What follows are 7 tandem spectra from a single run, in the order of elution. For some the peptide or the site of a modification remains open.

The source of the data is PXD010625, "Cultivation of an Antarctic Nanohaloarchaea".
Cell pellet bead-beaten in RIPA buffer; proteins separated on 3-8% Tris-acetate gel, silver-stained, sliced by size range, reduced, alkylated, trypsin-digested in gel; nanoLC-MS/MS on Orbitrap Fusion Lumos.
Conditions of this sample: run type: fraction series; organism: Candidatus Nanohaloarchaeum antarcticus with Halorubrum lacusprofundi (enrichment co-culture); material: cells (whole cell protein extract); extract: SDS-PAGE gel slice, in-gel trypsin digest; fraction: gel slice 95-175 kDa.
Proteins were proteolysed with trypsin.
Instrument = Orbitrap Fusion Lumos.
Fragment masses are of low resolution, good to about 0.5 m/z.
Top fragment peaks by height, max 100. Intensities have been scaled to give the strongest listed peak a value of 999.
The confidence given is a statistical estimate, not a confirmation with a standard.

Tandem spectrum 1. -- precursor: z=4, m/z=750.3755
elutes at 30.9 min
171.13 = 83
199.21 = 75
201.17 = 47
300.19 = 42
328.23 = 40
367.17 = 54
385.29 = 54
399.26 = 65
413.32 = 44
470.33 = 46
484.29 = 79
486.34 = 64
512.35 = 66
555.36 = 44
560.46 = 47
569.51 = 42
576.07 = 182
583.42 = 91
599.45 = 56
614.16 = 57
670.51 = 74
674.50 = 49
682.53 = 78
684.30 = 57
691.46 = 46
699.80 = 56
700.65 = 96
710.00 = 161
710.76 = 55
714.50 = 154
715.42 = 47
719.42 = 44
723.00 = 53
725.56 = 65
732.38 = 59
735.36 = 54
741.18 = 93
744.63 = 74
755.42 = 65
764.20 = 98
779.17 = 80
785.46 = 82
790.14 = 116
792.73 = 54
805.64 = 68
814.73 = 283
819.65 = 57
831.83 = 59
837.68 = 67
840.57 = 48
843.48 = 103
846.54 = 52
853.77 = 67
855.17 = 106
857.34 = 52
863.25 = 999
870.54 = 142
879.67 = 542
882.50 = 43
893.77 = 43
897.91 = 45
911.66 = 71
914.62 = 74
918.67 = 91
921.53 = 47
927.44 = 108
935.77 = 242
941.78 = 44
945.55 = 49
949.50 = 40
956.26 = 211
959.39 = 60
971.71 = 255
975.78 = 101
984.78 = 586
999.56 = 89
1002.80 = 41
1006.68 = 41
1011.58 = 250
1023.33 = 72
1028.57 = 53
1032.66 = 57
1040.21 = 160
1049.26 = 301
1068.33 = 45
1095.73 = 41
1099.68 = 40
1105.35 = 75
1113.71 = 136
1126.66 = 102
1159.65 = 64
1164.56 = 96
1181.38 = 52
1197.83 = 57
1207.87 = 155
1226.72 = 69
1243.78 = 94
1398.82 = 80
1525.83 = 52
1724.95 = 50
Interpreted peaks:
ion	m/z
y5	560.46
y7 +YF	870.54
y8 +E	999.56
y10 +VK	1226.72
y12 +GD	1398.82
y14^2+ +TE	814.73
y15^2+ +P	863.25
y15^3+	576.07
y17^2+ +GE	956.26
y18^2+ +G	984.78
y19^2+ +E	1049.26
y21^2+ +TE	1164.56
y22^2+ +S	1207.87
y23^2+ +A	1243.78
b2 +VV	199.21
b3 +E	328.23
b4 +A	399.26
b5 +L	512.35
b6 +A	583.42
b7 +S	670.51
b19^2+	935.77
y4-NH3	486.34
b9-H2O	882.50
b10-H2O	1011.58
a2	171.13
a3	300.19
Putative peptide: VVEALASTEEGGEPTEGDVKEYFGKVEK picked at isotope +1, fairly confident
Calculated monoisotopic mass: 2996.4502 Da | Backbone bonds with an ion: 17 of 27

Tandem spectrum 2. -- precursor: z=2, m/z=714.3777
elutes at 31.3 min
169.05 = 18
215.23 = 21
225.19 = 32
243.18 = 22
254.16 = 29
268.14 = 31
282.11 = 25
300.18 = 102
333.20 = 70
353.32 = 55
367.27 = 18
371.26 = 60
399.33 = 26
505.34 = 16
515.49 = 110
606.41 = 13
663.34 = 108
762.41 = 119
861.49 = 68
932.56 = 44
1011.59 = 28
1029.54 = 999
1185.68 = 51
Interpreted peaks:
ion	m/z
y3 +GTR	333.20
y5 +GN[Deamidated]	505.34
y6 +T	606.41
y7 +G	663.34
y8 +V	762.41
y9 +V	861.49
y10 +A	932.56
y11 +P	1029.54
y11^2+	515.49
y13 +GV	1185.68
b2 +EL	243.18
b3 +G	300.18
b4 +V	399.33
y11-H2O	1011.59
b2-H2O	225.19
b3-H2O	282.11
a2	215.23
a4	371.26
Putative peptide: ELGVPAVVGTGN[Deamidated]GTR, fairly confident
Calculated monoisotopic mass: 1426.7416 Da | Backbone bonds with an ion: 10 of 14

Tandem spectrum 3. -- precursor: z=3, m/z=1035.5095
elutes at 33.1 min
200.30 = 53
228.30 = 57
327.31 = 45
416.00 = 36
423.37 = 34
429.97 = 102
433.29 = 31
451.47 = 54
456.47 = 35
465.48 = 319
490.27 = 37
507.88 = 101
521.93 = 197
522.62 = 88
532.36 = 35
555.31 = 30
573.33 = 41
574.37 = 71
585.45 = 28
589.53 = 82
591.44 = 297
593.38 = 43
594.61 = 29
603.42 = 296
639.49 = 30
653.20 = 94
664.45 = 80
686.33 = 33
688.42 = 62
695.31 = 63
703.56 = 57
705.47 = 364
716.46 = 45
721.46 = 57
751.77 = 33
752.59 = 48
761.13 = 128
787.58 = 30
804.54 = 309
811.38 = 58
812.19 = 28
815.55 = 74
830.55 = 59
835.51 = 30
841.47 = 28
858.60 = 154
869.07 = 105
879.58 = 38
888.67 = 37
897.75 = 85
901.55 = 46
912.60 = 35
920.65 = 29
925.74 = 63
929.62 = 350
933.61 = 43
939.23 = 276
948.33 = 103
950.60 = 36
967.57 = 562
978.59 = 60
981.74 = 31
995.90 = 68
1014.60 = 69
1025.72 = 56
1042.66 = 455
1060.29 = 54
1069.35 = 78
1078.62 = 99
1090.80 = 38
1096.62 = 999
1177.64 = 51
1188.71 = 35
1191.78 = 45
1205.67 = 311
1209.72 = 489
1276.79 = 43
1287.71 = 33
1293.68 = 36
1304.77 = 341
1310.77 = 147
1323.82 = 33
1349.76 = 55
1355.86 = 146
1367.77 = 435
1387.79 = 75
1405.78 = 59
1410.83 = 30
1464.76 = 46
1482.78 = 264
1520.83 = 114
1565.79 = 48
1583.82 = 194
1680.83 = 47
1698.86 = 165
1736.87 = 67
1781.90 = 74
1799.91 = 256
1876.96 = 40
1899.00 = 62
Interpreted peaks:
ion	m/z
y3 +FTR	423.37
y5 +PA	591.44
y6 +N	705.47
y7 +V	804.54
y8 +Y	967.57
y9 +E	1096.62
y10 +I	1209.72
y11 +T	1310.77
y12 +G	1367.77
y13 +D	1482.78
y14 +T	1583.82
y15 +D	1698.86
y16 +T	1799.91
y17 +V	1899.00
b2 +NL	228.30
b3 +V	327.31
b5 +EH	593.38
b6 +A	664.45
b7 +G	721.46
b8 +H	858.60
b8^2+	429.97
b9 +A	929.62
b9^2+	465.48
b10 +I	1042.66
b10^2+	521.93
b11 +Y	1205.67
b11^2+	603.42
b12 +V	1304.77
b12^2+	653.20
b13 +T	1405.78
b14 +D	1520.83
b14^2+	761.13
b14^3+	507.88
b16 +TD	1736.87
b16^2+	869.07
b17^2+ +G	897.75
b18^2+ +T	948.33
y5-NH3	574.37
y6-NH3	688.42
y7-NH3	787.58
y9-H2O	1078.62
y11-NH3	1293.68
y12-H2O	1349.76
y13-H2O	1464.76
y15-H2O	1680.83
y16-H2O	1781.90
b9-NH3	912.60
b11-NH3	1188.71
b12-NH3	1287.71
b13-H2O	1387.79
b18-H2O	1876.96
b18-H2O^2+	939.23
a2	200.30
a8	830.55
a9	901.55
a10	1014.60
a12	1276.79
Putative peptide: NLVEHAGHAIYVTDTDGTIEYVNPAFTR picked at isotope +1, confident
Calculated monoisotopic mass: 3102.5047 Da | Backbone bonds with an ion: 22 of 27

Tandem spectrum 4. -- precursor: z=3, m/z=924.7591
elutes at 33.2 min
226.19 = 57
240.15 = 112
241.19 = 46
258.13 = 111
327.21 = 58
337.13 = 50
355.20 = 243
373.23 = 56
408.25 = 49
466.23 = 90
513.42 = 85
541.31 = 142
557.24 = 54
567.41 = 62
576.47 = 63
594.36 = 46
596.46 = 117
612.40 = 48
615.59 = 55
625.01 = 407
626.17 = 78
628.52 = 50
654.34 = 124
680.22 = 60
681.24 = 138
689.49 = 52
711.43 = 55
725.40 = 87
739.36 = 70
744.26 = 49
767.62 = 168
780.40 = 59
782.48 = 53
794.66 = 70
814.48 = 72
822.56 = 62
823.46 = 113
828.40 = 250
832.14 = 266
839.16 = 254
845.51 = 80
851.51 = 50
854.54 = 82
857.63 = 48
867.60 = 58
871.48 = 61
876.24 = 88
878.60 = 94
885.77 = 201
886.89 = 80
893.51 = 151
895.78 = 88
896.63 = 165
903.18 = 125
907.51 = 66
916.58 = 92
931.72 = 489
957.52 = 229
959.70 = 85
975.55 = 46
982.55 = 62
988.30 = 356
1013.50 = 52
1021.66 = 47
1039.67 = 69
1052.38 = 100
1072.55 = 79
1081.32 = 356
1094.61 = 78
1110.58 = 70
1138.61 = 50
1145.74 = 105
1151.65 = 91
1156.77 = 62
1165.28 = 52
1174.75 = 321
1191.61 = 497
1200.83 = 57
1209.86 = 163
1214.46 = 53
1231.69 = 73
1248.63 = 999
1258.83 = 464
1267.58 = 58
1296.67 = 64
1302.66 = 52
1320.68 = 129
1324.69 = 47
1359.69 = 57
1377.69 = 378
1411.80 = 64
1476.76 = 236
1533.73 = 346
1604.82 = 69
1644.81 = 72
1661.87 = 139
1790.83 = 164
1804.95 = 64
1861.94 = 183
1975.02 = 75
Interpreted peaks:
ion	m/z
y5	567.41
y7 +FN	828.40
y8 +E	957.52
y9 +H[Carbamidomethyl]	1151.65
y9^2+	576.47
y10 +P	1248.63
y10^2+	625.01
y11 +E	1377.69
y12 +V	1476.76
y13 +G	1533.73
y13^2+	767.62
y14 +Q	1661.87
y15 +E	1790.83
y15^2+	895.78
y16 +A	1861.94
y16^2+	931.72
y17 +L	1975.02
y17^2+	988.30
y18^2+ +W	1081.32
y19^2+ +E	1145.74
y21^2+ +AG	1209.86
y22^3+ +P	839.16
b2 +EQ	258.13
b3 +P	355.20
b6 +AGE	612.40
b9 +WLA	982.55
b12 +EQG	1296.67
y10-NH3	1231.69
y11-H2O	1359.69
y14-NH3	1644.81
y14-H2O^2+	822.56
y20-H2O^2+	1165.28
b2-H2O	240.15
b3-H2O	337.13
b4-H2O	408.25
b6-H2O	594.36
b7-H2O	780.40
b8-H2O	893.51
b15-NH3	1604.82
a3	327.21
y4 or b5-NH3	466.23
Putative peptide: EQPAGEWLAEQGVEPH[Carbamidomethyl]EFNTYGAR, leaning

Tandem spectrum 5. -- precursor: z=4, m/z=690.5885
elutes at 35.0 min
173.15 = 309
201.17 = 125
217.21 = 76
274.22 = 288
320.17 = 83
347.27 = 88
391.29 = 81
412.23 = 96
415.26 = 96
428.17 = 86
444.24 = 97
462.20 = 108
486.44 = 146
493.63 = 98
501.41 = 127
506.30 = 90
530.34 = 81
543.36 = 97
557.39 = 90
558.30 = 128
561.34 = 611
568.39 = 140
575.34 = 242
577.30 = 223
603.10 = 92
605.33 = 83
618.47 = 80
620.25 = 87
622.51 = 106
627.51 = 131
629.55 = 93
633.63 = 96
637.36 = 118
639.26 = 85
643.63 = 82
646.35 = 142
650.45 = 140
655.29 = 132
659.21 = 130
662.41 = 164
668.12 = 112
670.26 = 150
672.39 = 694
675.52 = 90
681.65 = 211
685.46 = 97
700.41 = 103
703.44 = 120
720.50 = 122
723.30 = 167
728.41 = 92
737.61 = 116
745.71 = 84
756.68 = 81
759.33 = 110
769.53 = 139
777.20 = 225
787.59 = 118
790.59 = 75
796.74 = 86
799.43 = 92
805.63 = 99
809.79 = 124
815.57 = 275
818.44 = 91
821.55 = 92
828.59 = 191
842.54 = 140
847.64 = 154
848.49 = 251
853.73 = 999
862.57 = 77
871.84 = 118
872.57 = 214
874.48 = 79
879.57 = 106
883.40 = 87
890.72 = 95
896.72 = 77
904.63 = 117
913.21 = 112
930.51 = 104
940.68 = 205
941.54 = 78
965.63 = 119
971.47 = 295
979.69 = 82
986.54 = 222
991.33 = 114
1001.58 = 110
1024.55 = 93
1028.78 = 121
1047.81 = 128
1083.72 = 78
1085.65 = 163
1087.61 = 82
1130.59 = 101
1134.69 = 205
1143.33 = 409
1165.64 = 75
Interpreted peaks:
ion	m/z
y2 +VR	274.22
y5 +GED	575.34
y6 +K	703.44
y8 +NL	930.51
y9 +A	1001.58
y10 +E	1130.59
y13^2+ +DDL	737.61
y17^2+	940.68
y18^2+ +T	991.33
y23^3+	853.73
b2 +TV	201.17
b12^2+	643.63
b19^2+	1028.78
b4-H2O	412.23
a2	173.15
b16^2+ or b8	879.57
Putative peptide: TVNDYANTHGLVDDLEANLKGEDVR picked at isotope +1, confident
Calculated monoisotopic mass: 2757.3206 Da | Backbone bonds with an ion: 10 of 24

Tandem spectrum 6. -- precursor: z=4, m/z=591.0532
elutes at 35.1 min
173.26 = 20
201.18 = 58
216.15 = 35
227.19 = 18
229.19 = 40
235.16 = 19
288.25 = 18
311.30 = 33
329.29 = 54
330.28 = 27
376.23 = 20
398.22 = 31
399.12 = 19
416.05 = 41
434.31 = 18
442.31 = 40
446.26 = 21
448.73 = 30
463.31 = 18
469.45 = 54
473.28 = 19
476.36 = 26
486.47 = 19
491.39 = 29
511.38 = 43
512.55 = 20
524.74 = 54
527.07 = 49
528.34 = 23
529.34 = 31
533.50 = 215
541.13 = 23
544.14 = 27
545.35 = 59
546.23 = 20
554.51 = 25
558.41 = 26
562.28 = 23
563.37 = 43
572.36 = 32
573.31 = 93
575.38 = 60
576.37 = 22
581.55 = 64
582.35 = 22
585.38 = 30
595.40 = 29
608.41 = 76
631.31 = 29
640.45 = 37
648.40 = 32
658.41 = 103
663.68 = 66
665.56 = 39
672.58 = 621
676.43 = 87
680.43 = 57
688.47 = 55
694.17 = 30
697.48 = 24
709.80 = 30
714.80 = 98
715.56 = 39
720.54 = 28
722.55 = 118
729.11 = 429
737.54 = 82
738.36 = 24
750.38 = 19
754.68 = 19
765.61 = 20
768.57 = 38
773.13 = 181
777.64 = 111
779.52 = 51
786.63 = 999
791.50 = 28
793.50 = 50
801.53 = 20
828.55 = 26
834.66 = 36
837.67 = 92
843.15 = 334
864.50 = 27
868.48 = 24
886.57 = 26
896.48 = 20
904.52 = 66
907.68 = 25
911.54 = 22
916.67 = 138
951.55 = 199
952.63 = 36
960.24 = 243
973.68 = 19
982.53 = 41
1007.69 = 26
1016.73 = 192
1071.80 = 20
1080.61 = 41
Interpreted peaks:
ion	m/z
y4	595.40
y8^2+	533.50
y10^2+ +YD	672.58
y11^2+ +L	729.11
y12^2+ +D	786.63
y13^2+ +L	843.15
y14^2+ +F	916.67
y15^2+ +S	960.24
y16^2+ +L	1016.73
b2 +IS	201.18
b3 +Q	329.29
b4 +L	442.31
b5 +S	529.34
b6 +F	676.43
b8 +LD	904.52
y12-H2O^2+	777.64
b6-H2O	658.41
Putative peptide: ISQLSFLDLYDQGREYREK picked at isotope +1, confident
Calculated monoisotopic mass: 2359.1808 Da | Backbone bonds with an ion: 10 of 18

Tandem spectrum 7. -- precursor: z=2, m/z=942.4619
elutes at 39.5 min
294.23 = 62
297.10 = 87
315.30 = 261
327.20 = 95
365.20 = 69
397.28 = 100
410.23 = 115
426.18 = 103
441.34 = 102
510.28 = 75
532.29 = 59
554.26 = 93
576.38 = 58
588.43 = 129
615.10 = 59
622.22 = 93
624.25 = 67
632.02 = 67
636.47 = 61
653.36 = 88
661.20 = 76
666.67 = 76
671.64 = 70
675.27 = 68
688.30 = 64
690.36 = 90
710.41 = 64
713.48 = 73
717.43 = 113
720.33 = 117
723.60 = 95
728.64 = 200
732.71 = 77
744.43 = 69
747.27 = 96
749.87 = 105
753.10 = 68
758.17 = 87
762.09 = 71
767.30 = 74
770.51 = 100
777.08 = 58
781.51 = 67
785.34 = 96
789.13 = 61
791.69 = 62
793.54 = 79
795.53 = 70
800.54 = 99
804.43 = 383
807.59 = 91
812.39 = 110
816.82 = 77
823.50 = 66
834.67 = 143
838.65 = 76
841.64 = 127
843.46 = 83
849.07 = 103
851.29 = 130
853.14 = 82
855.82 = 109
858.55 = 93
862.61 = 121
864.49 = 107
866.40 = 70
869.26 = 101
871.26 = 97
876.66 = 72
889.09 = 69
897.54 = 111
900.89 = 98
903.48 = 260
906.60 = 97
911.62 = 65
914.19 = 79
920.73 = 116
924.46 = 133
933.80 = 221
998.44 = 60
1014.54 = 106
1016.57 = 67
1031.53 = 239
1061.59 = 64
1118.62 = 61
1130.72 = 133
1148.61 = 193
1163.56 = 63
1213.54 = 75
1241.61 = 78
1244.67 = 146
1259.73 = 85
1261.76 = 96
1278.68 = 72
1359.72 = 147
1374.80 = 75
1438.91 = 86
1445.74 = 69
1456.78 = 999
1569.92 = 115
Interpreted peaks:
ion	m/z
y2 +FK	294.23
y3 +F	441.34
y4 +F	588.43
y5 +E	717.43
y6 +S	804.43
y7 +V	903.48
y8 +Q	1031.53
y9 +V	1130.72
y10 +N	1244.67
y11 +D	1359.72
y12 +P	1456.78
y13 +L	1569.92
b3 +Q[Deamidated]GQ	315.30
y8-NH3	1014.54
b3-H2O	297.10
b4-H2O	410.23
b12-H2O	1278.68
precursor-H2O^2+	933.80
Putative peptide: Q[Deamidated]GQLPDNVQVSEFFFK, fairly confident
Calculated monoisotopic mass: 1882.9101 Da | Backbone bonds with an ion: 12 of 15